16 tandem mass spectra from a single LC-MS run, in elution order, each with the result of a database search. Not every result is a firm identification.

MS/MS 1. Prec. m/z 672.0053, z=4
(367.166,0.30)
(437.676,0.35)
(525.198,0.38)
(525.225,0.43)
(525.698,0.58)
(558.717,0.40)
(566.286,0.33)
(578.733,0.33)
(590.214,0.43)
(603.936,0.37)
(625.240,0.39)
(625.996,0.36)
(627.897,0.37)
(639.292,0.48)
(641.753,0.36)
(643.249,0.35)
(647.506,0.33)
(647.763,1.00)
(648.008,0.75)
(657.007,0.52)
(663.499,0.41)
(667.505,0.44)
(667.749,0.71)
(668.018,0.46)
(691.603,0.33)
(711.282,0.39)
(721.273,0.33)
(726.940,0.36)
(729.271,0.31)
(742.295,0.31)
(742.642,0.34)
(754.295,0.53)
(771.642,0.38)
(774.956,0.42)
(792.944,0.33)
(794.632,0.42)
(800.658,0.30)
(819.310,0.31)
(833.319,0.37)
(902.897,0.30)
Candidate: no reliable match
Measured neutral mass: 2683.992 Da

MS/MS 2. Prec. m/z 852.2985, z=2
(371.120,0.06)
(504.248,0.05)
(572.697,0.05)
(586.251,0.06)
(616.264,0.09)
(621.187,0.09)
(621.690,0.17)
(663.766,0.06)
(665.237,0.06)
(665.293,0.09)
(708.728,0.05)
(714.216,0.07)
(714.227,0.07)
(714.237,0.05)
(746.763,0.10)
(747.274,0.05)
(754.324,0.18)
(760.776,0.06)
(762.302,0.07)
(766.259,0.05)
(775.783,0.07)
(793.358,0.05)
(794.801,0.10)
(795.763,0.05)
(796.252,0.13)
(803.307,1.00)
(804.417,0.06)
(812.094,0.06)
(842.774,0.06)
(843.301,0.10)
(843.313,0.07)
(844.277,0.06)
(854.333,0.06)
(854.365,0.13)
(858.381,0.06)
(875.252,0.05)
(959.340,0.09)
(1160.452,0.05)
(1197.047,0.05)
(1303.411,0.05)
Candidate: LYADS[+79.9663]DSGDDS[+79.9663]DKR
Match probability: 0.75
Not ruled out: LYADS[+79.9663]DS[+79.9663]GDDSDKR, 0.10; anything else, 0.15
The doubt is over which residue is modified.
Measured neutral mass: 1702.582 Da
Fragment annotation for the leading candidate: 959.340 y8+ | 621.187 y10++ | 714.227 y12++ | 795.763 y13++ | 665.237 y12-H3PO4++ | 746.763 y13-H3PO4++ | 1303.411 b12-H3PO4+ | 803.307 p-H3PO4++ | 843.301 p-H2O++

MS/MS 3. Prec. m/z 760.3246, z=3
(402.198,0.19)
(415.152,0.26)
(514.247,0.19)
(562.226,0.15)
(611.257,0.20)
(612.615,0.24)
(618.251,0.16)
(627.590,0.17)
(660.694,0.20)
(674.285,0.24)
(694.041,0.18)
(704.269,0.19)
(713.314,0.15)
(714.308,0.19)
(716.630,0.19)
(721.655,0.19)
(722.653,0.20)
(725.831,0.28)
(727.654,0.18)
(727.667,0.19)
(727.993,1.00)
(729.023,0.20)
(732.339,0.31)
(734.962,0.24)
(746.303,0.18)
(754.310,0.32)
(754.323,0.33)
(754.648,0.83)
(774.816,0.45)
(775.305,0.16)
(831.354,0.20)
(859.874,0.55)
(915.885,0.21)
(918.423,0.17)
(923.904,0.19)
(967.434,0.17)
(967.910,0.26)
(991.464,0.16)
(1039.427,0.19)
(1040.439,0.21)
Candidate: NSGSSQGLGGSPGSHS[+79.9663]HTTMANK
Match probability: 0.35
Not ruled out: NSGSSQGLGGSPGSHSHT[+79.9663]TMANK, 0.20; NSGSSQGLGGSPGSHSHTT[+79.9663]MANK, 0.15; NSGSSQGLGGSPGS[+79.9663]HSHTTMANK, 0.15; anything else, 0.15
The doubt is over which residue is modified.
Measured neutral mass: 2277.952 Da
Fragment annotation for the leading candidate: 674.285 y12++ | 746.303 y14++ | 774.816 y15++ | 831.354 y16++ | 859.874 y17++ | 923.904 y18++ | 967.434 y19++ | 1039.427 y21++ | 618.251 b7+ | 725.831 y15-H3PO4++ | 918.423 y19-H3PO4++ | 415.152 b5-H2O+ | 713.314 b8-H2O+ | 714.308 b8-NH3+ | 727.667 p-H3PO4+++ | 754.323 p-H2O+++ | 754.648 p-NH3+++

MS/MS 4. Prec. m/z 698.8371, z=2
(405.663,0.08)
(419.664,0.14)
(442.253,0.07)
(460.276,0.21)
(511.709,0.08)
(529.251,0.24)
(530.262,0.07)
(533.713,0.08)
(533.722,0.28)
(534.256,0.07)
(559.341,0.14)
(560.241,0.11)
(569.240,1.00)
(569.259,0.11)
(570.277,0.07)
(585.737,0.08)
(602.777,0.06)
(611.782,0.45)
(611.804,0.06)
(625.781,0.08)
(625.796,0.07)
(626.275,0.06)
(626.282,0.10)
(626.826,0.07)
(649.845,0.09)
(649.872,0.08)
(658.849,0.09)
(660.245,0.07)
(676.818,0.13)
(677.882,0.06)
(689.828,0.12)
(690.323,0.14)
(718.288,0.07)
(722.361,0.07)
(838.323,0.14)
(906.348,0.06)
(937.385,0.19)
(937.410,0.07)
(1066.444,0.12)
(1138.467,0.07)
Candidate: ATY[+79.9663]REHVEAIK
Match probability: 0.99
Modified residues: phosphorylation on Y3
Chemical formula: C58H94N17O21P
Calculated monoisotopic mass: 1395.6548 Da
Error: +3.5 ppm
Measured neutral mass: 1395.660 Da
Fragment annotation: 460.276 y4+ | 559.341 y5+ | 838.323 b6+ | 419.664 b6++ | 937.385 b7+ | 1066.444 b8+ | 533.722 b8++ | 569.240 b9++ | 625.781 b10++ | 560.241 b9-H2O++ | 649.845 p-H3PO4++ | 689.828 p-H2O++ | 690.323 p-NH3++ | 626.282 b10++ isotope

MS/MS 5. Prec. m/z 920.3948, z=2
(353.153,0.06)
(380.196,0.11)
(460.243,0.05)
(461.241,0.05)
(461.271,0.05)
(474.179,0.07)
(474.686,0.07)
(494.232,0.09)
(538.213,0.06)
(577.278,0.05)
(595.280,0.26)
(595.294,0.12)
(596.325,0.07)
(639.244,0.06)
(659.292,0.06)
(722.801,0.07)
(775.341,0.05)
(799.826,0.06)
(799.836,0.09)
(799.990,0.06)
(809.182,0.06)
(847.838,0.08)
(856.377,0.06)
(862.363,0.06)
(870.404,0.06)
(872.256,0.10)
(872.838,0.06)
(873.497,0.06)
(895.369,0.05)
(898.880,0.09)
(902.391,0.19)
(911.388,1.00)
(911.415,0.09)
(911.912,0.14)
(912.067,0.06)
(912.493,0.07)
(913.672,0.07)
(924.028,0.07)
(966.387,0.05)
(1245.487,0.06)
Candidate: ELHNTPY[+79.9663]GTASEPSEK
Match probability: 0.50
Not ruled out: ELHNTPYGTAS[+79.9663]EPSEK, 0.25; ELHNTPYGT[+79.9663]ASEPSEK, 0.10; anything else, 0.15
The doubt is over which residue is modified.
Measured neutral mass: 1838.775 Da
Fragment annotation for the leading candidate: 460.243 y4+ | 1245.487 y11+ | 380.196 b3+ | 494.232 b4+ | 595.280 b5+ | 659.292 y6-NH3+ | 577.278 b5-H2O+ | 538.213 b9-H2O++ | 911.388 p-H2O++ | 353.153 HNT internal

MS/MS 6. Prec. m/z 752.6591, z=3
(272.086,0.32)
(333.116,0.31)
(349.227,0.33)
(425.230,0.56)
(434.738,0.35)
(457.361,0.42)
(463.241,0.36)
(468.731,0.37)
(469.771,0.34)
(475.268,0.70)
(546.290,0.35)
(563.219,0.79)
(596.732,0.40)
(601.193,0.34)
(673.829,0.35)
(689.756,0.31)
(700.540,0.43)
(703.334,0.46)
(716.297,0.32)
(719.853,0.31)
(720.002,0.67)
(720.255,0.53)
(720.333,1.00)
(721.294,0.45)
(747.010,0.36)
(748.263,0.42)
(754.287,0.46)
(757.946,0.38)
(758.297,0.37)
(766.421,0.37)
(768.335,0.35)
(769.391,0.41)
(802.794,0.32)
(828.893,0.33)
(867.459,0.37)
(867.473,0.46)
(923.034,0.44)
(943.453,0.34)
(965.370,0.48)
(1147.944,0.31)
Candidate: AVRPEVNTVAS[+79.9663]SDEVC[+57.0215]DGDR
Match probability: 0.65
Not ruled out: AVRPEVNTVASS[+79.9663]DEVC[+57.0215]DGDR, 0.20; anything else, 0.15
The doubt is over which residue is modified.
Measured neutral mass: 2254.955 Da
Fragment annotation for the leading candidate: 721.294 y6+ | 965.370 y8+ | 802.794 y14++ | 766.421 b7+ | 867.473 b8+ | 768.335 b14++ | 601.193 y10-H2O++ | 596.732 y11-H3PO4++ | 425.230 b8-H2O++ | 720.002 p-H3PO4+++ | 720.333 p-H3PO4+++ isotope

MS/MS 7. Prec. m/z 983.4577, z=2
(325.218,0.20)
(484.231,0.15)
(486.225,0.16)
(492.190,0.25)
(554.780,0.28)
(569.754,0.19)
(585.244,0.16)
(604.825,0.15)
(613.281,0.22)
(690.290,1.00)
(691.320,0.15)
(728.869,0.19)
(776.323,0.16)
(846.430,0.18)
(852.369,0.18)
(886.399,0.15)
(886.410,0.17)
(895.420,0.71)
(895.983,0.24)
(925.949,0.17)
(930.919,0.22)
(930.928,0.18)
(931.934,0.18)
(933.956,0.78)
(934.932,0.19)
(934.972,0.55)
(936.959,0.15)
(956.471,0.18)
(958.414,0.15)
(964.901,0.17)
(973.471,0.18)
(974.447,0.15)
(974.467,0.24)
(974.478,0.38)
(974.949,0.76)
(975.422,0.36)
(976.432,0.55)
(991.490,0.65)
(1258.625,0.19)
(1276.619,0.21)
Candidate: KPVTVS[+79.9663]PTTPTSPTEGEAS
Match probability: 0.75
Not ruled out: KPVTVSPTT[+79.9663]PTSPTEGEAS, 0.05; anything else, 0.20
The doubt is over which residue is modified.
Measured neutral mass: 1964.901 Da
Fragment annotation for the leading candidate: 492.190 y5+ | 690.290 y7+ | 975.422 y10+ | 325.218 b3+ | 991.490 b9+ | 1276.619 b12+ | 895.420 b17++ | 930.928 b18++ | 973.471 b9-H2O+ | 974.467 b9-NH3+ | 1258.625 b12-H2O+ | 728.869 b14-H2O++ | 846.430 b17-H3PO4++ | 886.410 b17-H2O++ | 974.447 p-H2O++ | 974.949 p-NH3++ | 613.281 PTSPTE internal

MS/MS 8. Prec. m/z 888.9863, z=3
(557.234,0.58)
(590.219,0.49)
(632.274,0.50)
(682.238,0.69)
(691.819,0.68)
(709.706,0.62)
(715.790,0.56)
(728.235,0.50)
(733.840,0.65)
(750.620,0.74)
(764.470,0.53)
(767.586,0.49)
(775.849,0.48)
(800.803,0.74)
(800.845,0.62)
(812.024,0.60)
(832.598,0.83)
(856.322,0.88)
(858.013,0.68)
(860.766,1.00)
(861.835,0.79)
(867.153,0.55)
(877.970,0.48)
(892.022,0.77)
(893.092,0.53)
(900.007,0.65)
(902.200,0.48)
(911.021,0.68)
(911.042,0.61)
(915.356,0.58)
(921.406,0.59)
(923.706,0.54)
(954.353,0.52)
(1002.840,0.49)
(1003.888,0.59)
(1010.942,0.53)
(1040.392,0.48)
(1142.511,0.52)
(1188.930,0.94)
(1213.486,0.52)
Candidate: C[+57.0215]QTAEADS[+79.9663]ES[+79.9663]DHEVPEPESEMK
Match probability: 0.25
Not ruled out: C[+57.0215]QTAEADS[+79.9663]ESDHEVPEPES[+79.9663]EMK, 0.15; C[+57.0215]QTAEADSES[+79.9663]DHEVPEPES[+79.9663]EMK, 0.15; anything else, 0.45
The doubt is over which residue is modified.
Measured neutral mass: 2663.937 Da
Fragment annotation for the leading candidate: 861.835 y14++ | 1002.840 y16++ | 1188.930 y20++ | 590.219 b5+ | 856.322 p-H3PO4+++

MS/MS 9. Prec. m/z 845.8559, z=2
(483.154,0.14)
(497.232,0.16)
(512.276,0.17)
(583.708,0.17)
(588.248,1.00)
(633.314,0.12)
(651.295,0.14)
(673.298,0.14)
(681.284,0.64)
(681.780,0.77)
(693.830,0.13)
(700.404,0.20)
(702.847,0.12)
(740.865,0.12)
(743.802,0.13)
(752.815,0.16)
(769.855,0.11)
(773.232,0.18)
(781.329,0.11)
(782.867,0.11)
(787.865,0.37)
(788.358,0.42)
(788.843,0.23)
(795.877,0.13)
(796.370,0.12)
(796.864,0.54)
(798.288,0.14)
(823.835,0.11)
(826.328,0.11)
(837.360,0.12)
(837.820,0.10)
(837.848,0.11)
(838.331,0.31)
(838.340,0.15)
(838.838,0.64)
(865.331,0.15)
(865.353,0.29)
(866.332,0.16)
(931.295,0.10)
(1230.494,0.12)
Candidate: S[+79.9663]TSSPY[+79.9663]HAGNLLQR
Match probability: 0.25
Not ruled out: STS[+79.9663]SPY[+79.9663]HAGNLLQR, 0.10; STSS[+79.9663]PY[+79.9663]HAGNLLQR, 0.10; anything else, 0.55
The doubt is over which residue is modified.
Measured neutral mass: 1689.697 Da
Fragment annotation for the leading candidate: 700.404 y6+ | 796.864 p-H3PO4++

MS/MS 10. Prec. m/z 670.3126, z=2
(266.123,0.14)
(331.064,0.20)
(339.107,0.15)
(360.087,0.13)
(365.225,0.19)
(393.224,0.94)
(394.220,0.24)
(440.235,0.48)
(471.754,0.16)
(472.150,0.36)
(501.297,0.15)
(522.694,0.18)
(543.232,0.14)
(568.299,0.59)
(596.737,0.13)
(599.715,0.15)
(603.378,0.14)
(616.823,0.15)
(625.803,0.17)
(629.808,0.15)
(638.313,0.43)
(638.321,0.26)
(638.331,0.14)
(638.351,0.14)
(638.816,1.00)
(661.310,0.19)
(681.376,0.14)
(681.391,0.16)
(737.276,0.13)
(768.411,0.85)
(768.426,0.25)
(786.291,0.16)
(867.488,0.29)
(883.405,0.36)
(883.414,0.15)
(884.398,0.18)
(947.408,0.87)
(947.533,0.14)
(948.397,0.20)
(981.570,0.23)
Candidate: HGVVPLATY[+79.9663]M[+15.9949]R
Match probability: 0.45
Not ruled out: DY[+79.9663]LVSLQHQR isolated at M+1, 0.25; anything else, 0.30
The fragments do not clearly separate these candidates.
Measured neutral mass: 1338.611 Da
Fragment annotation for the leading candidate: 737.276 y5+ | 947.408 y7+ | 393.224 b4+ | 883.405 y7-CH4SO+ | 638.313 p-CH4SO++ | 661.310 p-H2O++

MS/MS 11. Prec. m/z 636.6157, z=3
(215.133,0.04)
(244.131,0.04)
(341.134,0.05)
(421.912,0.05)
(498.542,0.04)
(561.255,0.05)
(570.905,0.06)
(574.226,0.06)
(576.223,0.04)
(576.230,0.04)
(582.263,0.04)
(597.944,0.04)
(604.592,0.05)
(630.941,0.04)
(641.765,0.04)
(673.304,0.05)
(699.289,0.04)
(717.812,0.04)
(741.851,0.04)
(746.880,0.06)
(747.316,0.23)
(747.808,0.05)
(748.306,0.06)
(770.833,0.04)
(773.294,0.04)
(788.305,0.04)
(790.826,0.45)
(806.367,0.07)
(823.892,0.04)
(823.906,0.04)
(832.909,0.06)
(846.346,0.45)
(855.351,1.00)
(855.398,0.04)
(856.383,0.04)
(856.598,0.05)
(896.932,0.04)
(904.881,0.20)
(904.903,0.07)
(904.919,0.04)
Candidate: VVESPDFSKDEDY[+79.9663]LGK
Match probability: 0.50
Not ruled out: VVESPDFS[+79.9663]KDEDYLGK, 0.35
The doubt is over which residue is modified.
Measured neutral mass: 1906.825 Da
Fragment annotation for the leading candidate: 747.316 y12++ | 790.826 y13++ | 855.351 y14++ | 904.881 y15++ | 846.346 y14-H2O++ | 630.941 p-NH3+++ | 244.131 KD internal

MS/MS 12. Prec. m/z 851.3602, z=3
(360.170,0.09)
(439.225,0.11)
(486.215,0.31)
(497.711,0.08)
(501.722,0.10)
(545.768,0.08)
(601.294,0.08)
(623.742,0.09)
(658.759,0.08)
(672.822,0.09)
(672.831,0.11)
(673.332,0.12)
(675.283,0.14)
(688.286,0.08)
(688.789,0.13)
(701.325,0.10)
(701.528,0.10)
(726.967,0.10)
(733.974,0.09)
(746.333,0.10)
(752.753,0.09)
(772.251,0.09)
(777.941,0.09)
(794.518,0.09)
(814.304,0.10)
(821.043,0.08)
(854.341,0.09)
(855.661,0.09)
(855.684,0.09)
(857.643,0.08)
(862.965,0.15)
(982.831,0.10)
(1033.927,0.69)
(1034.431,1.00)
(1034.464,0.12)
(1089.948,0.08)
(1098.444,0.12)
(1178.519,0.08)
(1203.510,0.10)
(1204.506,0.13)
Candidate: DLEQPTYRYESSSY[+79.9663]TDQFSR
Match probability: 0.20
Not ruled out: DLEQPTY[+79.9663]RYESSSYTDQFSR, 0.20; DLEQPTYRY[+79.9663]ESSSYTDQFSR, 0.15; anything else, 0.45
The doubt is over which residue is modified.
Measured neutral mass: 2551.059 Da
Fragment annotation for the leading candidate: 1033.927 y16++ | 486.215 b4+ | 1034.431 y16++ isotope

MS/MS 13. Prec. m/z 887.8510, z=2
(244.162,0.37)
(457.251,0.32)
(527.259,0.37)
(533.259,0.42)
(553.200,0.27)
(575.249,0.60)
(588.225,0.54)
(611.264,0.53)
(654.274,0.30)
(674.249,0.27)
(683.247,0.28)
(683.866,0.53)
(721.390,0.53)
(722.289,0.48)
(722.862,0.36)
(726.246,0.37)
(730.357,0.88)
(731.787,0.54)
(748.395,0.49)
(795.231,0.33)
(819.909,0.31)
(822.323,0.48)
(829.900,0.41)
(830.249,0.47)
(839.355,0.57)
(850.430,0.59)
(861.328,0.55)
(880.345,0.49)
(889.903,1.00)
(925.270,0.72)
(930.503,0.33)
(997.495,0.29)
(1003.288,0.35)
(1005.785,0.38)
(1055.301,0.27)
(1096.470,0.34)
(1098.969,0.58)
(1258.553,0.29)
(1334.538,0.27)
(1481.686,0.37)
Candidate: YMEEEY[+79.9663]EAEFQVK
Match probability: 0.90
Modified residues: phosphorylation on Y6
Chemical formula: C76H108N15O30PS
Calculated monoisotopic mass: 1773.6845 Da
Error: +1.7 ppm
Measured neutral mass: 1773.687 Da
Fragment annotation: 721.390 y6+ | 850.430 y7+ | 553.200 b4+ | 925.270 b6+ | 1334.538 y10-NH3+ | 731.787 y11-H2O++

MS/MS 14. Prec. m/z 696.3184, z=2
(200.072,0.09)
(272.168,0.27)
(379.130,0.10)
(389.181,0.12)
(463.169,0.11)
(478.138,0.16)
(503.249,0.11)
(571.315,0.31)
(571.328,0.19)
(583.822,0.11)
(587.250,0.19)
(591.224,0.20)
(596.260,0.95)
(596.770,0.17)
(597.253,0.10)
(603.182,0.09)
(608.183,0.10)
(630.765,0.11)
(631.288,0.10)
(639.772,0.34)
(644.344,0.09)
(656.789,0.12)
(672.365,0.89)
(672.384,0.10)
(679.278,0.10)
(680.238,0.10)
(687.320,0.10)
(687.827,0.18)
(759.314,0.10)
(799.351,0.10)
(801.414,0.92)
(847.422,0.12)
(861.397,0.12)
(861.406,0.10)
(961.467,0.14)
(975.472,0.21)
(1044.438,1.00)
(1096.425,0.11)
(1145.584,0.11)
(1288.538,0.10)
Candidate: LSFY[+79.9663]ETGEIPR
Match probability: 0.99
Modified residues: phosphorylation on Y4
Chemical formula: C60H91N14O22P
Calculated monoisotopic mass: 1390.6170 Da
Error: +3.8 ppm
Measured neutral mass: 1390.622 Da
Fragment annotation: 272.168 y2+ | 571.315 y5+ | 672.365 y6+ | 801.414 y7+ | 1044.438 y8+ | 596.260 y9++ | 639.772 y10++ | 591.224 b4+ | 587.250 y9-H2O++ | 630.765 y10-H2O++ | 687.320 p-H2O++ | 478.138 SFY[+79.9663] internal

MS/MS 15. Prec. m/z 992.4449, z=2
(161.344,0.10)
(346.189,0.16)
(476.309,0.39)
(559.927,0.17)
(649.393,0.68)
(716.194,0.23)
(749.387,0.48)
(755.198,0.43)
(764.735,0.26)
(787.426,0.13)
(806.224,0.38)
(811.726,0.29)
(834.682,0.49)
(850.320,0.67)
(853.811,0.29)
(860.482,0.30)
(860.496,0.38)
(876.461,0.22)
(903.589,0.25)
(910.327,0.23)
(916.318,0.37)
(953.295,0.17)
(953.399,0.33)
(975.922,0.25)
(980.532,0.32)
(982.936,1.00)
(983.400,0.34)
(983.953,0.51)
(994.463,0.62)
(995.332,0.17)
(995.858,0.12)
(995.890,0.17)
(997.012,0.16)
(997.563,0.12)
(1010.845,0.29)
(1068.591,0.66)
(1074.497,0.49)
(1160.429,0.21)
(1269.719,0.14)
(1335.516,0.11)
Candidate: Y[+79.9663]QDDNSLAHPNLFIEK
Match probability: 0.90
Modified residues: phosphorylation on Y1
Chemical formula: C85H127N22O31P
Calculated monoisotopic mass: 1982.8775 Da
Error: -1.1 ppm
Measured neutral mass: 1982.875 Da
Fragment annotation: 649.393 y5+ | 860.482 y7+ | 997.563 y8+ | 1068.591 y9+ | 749.387 y13++ | 716.194 b5+ | 916.318 b7+ | 1335.516 b11+ | 980.532 y8-NH3+

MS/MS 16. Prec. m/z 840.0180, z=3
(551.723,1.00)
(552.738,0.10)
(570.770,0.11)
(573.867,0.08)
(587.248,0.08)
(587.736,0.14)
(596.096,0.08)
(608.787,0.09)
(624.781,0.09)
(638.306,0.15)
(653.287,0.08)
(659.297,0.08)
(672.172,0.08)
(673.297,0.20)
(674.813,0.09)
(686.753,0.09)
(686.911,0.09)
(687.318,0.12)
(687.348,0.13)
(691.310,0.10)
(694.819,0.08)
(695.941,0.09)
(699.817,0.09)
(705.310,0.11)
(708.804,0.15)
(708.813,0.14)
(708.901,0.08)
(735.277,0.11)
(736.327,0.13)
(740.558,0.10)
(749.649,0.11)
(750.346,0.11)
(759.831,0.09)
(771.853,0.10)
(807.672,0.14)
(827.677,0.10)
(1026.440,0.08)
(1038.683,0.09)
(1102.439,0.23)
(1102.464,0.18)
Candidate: ATRDELPY[+79.9663]TFAAPESY[+79.9663]EELR
Match probability: 0.50
Not ruled out: ATRDELPY[+79.9663]TFAAPES[+79.9663]YEELR, 0.05; anything else, 0.45
The doubt is over which residue is modified.
Measured neutral mass: 2517.032 Da
Fragment annotation for the leading candidate: 1102.439 y8+ | 551.723 y8++ | 587.248 y9++ | 1026.440 b8+ | 673.297 b11++ | 708.813 b12++ | 699.817 b12-H2O++

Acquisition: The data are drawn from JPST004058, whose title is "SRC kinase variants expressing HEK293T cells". Sample from Homo sapiens. Experimental condition: strain: HEK293T; material: cell lysate; extract: TiO2 phosphopeptide enrichment. Proteins were digested with trypsin.